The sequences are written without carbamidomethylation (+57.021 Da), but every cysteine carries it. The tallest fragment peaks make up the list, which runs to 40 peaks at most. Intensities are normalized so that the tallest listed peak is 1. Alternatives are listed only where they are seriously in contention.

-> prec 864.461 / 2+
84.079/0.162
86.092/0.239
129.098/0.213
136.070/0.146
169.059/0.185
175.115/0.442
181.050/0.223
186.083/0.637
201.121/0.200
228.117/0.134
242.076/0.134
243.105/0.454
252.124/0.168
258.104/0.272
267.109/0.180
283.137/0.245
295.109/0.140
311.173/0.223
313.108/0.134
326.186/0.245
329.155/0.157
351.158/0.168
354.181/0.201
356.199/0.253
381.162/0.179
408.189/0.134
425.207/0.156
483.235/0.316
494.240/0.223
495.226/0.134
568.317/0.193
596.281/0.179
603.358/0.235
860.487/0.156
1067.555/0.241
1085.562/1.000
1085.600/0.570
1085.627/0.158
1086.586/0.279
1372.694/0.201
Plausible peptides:
#1 NAGLSSIPGAGAEILSDR (good)
PTMs: none
Bonds covered: 6 of 17
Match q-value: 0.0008
Protein match: Cyclic dehypoxanthine futalosine synthase (mqnC, A0A438PUC9)
Protein positions: 181-198
Taxon: Helicobacter pylori
Order not shown by the fragments: N1-A2, S5-I7, P8-E13, I14-D17
Assigned peaks: 175.115 [y1], 603.358 [y5], 1085.562 [y11], 1372.694 [y14], 186.083 [b2], 243.105 [b3], 356.199 [b4], 1067.555 [y11-H2O], 169.059 [b2-NH3], 425.207 [b5-H2O], 258.104 [GAE internal], 283.137 [PGAG internal]

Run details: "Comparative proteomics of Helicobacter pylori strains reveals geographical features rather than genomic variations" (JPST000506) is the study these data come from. Bacterial cell lysates digested with trypsin, with phosphopeptide analysis; LC-MS/MS on Q Exactive and TripleTOF 5600 instruments. Sample conditions: organism: Helicobacter pylori. Enzyme: trypsin.